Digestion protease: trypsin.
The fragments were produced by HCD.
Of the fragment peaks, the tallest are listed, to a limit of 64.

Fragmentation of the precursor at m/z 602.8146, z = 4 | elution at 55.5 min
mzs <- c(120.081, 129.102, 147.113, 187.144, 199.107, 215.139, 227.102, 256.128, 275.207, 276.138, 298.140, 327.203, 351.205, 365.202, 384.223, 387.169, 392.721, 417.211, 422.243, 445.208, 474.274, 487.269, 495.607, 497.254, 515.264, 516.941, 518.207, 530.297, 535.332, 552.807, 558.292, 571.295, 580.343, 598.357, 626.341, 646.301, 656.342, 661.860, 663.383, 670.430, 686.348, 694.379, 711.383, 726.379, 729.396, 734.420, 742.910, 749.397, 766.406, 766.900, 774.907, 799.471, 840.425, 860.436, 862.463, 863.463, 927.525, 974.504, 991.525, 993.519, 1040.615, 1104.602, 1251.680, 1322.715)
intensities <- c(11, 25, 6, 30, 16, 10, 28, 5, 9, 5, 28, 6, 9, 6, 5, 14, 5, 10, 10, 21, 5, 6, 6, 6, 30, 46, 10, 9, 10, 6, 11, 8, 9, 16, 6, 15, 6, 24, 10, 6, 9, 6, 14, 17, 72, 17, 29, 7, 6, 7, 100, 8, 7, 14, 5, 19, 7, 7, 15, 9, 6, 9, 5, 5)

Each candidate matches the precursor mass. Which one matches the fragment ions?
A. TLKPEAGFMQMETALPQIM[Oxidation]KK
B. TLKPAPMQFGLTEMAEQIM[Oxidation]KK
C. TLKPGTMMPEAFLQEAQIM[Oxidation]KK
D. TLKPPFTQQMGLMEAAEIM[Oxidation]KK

C; TLKPGTMMPEAFLQEAQIM[Oxidation]KK. How many b and y ions does each candidate match? 7 for A, 7 for B, 23 for C and 5 for D.

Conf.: 99%
Peak assignments: imm(F) = 120.081 | y1-H2O = 129.102 | y1 = 147.113 | a2 = 187.144 | PE-CO internal = 199.107 | b2 = 215.139 | PE internal = 227.102 | PGT internal = 256.128 | y2 = 275.207 | M[Oxidation]K internal = 276.138 | PEA internal = 298.140 | b7++ = 365.202 | KPGT internal = 384.223 | PGTM internal = 387.169 | y3 = 422.243 | PEAF internal = 445.208 | y13+++ = 516.941 | PGTMM internal = 518.207 | y4 = 535.332 | y9++ = 552.807 | PEAFL internal = 558.292 | b6-H2O = 580.343 | b6 = 598.357 | y10++ = 626.341 | y11++ = 661.860 | y5 = 663.383 | PEAFLQ internal = 686.348 | y12-CH4SO++ = 694.379 | b7-H2O = 711.383 | y12++ = 726.379 | b7 = 729.396 | y6 = 734.420 | y13-CH4SO++ = 742.910 | y13++ = 774.907 | y7-CH4SO = 799.471 | y14++ = 840.425 | b8 = 860.436 | y7 = 863.463 | y8-CH4SO = 927.525 | y8-NH3 = 974.504 | y8 = 991.525 | y9-CH4SO = 1040.615 | y9 = 1104.602 | y10 = 1251.680 | y11 = 1322.715